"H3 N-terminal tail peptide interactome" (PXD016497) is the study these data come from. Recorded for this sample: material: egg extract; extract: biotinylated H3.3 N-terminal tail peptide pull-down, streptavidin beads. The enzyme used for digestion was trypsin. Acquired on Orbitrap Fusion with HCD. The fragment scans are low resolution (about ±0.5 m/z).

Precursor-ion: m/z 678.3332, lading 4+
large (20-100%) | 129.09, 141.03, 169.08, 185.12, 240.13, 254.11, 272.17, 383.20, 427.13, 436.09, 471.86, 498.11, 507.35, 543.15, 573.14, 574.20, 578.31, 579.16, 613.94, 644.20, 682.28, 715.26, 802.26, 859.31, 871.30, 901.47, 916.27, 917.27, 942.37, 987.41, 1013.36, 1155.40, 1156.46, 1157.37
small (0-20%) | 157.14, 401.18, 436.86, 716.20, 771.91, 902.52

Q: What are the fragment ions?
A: y1-18 at 129.09 | a2 at 157.14 | b2 at 185.12 | b3-18 at 254.11 | b3 at 272.17 | b10^2+ at 436.09 | y5 at 573.14 | y5 iso1 at 574.20 | y13^2+ or b14^2+ at 578.31 | y14^2+ at 613.94 | y6 or b7 at 644.20 | y7 at 715.26 | y8 at 802.26 | y9 at 859.31 | b10 at 871.30 | y10 at 916.27 | y10 iso1 at 917.27 | b11 at 942.37 | y11 at 987.41 | b12 at 1013.36 | y13 or b14 at 1155.40

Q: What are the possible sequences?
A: LASMPSGGAVAAAAGGGSAAPAAGGSAAPAEEK (99%)

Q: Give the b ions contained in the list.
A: b2, b3, b10, b11 and b12.

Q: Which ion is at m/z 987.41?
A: The peak at m/z 987.41 is assigned to y11, which represents the last 11 residues (AGGSAAPAEEK), charge 1+.